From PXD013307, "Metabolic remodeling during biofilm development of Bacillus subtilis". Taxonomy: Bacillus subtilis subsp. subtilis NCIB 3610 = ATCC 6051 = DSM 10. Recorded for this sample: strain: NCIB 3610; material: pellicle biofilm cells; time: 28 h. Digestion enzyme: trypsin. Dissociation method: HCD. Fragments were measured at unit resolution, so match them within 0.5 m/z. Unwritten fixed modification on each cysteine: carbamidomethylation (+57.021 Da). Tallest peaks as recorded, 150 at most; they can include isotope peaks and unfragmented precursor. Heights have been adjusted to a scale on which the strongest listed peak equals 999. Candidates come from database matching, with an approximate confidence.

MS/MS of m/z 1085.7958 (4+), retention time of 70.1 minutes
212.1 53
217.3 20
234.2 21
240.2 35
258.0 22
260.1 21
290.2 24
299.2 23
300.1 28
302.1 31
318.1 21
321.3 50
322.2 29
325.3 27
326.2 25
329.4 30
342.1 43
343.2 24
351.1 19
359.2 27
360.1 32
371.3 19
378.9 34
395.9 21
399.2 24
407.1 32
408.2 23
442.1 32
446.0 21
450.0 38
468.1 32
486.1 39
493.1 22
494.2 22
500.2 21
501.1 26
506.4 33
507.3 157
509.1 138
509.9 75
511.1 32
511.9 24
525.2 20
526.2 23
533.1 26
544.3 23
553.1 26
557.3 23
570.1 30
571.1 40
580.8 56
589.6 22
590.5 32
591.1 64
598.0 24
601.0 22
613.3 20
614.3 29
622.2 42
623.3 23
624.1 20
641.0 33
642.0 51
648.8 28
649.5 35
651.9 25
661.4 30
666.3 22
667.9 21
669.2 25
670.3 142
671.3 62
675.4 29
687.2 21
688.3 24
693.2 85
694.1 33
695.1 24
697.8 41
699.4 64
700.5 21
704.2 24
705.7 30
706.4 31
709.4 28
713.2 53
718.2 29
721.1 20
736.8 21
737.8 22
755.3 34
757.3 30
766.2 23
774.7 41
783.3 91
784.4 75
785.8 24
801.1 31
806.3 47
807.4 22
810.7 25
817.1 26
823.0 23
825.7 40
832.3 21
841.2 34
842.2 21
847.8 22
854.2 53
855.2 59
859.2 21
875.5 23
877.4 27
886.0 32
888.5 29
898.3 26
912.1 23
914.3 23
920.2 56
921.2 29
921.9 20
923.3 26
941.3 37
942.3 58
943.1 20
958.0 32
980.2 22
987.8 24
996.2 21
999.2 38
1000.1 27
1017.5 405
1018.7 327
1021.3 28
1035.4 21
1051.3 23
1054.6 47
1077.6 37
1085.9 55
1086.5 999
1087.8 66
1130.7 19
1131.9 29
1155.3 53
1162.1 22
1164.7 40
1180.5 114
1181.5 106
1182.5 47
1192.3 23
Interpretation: FGQTHVIASGPEDAPPLVLLHGALFSSTMWYPNIADWSSK
Probability: 0.90
Molecular formula: C201H295N49O57S
Share of listed intensity explained: 30%
Bond coverage: 12 of 39
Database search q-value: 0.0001
Species: Bacillus subtilis
Observed mass: 4339.154 Da
Stretches of unproven order: F1-H5, V6-I7, G10-W30, S38-K40
Matched peaks: 321.3 (y3), 507.3 (y4), 509.1 (y9^2+), 571.1 (b5), 622.2 (y5), 623.3 (y5 13C), 670.3 (b6 or b13^2+), 693.2 (y6), 694.1 (y6 13C), 755.3 (a7), 783.3 (b7), 806.3 (y7), 807.4 (y7 13C), 854.2 (b8), 920.2 (y8), 921.2 (y8 13C), 941.3 (b9), 1017.5 (y9), 1018.7 (y9 13C), 1077.6 (b11-H2O), 1180.5 (y10), 1181.5 (y10 13C)